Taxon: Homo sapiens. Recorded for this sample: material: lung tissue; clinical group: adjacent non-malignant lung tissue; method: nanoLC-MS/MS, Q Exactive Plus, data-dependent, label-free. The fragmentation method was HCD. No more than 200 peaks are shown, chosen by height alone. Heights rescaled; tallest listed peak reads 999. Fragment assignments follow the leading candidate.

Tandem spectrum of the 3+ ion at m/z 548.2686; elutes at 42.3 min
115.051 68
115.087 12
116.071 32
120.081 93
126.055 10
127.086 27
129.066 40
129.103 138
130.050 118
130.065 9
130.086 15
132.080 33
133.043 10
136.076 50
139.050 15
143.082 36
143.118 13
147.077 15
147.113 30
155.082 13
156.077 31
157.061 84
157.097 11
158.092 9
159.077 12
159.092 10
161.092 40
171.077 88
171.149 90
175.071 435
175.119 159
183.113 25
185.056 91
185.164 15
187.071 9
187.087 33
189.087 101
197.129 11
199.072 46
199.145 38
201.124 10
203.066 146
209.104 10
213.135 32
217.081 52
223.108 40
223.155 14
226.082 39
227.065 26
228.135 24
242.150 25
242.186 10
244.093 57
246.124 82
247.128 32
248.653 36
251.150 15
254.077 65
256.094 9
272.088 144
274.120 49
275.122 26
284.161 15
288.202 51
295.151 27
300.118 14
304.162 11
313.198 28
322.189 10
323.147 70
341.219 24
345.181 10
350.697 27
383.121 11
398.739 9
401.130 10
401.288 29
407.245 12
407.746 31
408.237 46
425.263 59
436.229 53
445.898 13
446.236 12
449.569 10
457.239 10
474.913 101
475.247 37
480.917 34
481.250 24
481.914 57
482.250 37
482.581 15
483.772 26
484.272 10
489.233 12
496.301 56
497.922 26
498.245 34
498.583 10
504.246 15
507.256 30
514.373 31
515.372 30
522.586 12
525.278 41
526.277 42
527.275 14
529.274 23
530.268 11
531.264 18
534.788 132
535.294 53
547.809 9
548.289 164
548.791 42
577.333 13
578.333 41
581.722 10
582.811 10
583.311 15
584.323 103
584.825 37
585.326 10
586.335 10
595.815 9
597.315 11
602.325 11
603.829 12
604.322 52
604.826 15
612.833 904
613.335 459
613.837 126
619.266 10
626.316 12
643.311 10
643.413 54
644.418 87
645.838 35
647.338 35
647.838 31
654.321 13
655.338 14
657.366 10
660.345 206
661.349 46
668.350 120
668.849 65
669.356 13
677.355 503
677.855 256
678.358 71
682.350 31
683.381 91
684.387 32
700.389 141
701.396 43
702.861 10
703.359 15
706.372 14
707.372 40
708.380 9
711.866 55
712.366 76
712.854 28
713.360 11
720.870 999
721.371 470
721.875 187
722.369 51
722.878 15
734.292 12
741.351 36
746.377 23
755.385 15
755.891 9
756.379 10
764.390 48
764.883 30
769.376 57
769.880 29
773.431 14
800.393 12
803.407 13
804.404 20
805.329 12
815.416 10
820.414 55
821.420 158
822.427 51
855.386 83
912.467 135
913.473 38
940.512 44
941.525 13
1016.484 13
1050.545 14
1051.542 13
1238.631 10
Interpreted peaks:
y(1) +R 175.119
y(2) +I 288.202
y(3) +H 425.263
y(3)^2 213.135
y(4) +A 496.301
y(4)^2 248.653
y(5)^2 +F 322.189
y(6) +G 700.389
y(6)^2 350.697
y(7) +D 815.416
y(8) +P 912.467
y(9)^2 +R 534.788
y(10)^2 +V 584.323
y(11)^2 +G 612.833
y(12)^2 +E 677.355
y(13)^2 +S 720.870
y(13)^3 480.917
y(14)^2 +S 764.390
b(2) +DS 203.066
y(1)-17 158.092
y(3)-17 408.237
y(9)-17^2 526.277
y(11)-18^2 603.829
y(11)-17^2 604.322
y(12)-18^2 668.350
y(13)-18^2 711.866
y(14)-18^2 755.385
b(2)-18 185.056
b(3)-18 272.088
b(4)-18 401.130
a(2) 175.071
internal-GV-28 129.103
internal-GV 157.097
internal-EG-28 159.077
internal-EG 187.071
internal-SE-28 189.087
internal-SE-18 199.072
internal-AH 209.104
internal-SE 217.081
internal-HI-28 223.155
internal-HI 251.150
internal-GVR 313.198
Imm-F 120.081
y(13)^3+i 481.250
y(9)^2+i 535.294
y(10)^2+i 584.825
y(10)^2+2i 585.326
y(11)-17^2+i 604.826
y(11)^2+i 613.335
y(11)^2+2i 613.837
y(12)-18^2+i 668.849
y(12)-18^2+2i 669.356
y(12)^2+i 677.855
y(12)^2+2i 678.358
y(6)+i 701.396
y(13)-18^2+i 712.366
y(13)^2+i 721.371
y(13)^2+2i 721.875
y(14)-18^2+i 755.891
y(8)+i 913.473
Leading candidate: DSSEGVRPDGFAHIR
Match confidence: high
PTMs: none
Molecular formula: C69H107N23O24
Precursor mass error: -1.2 ppm
Intensity explained: 62%
Backbone bonds with an ion: 14 of 14
Neutral mass: 1641.784 Da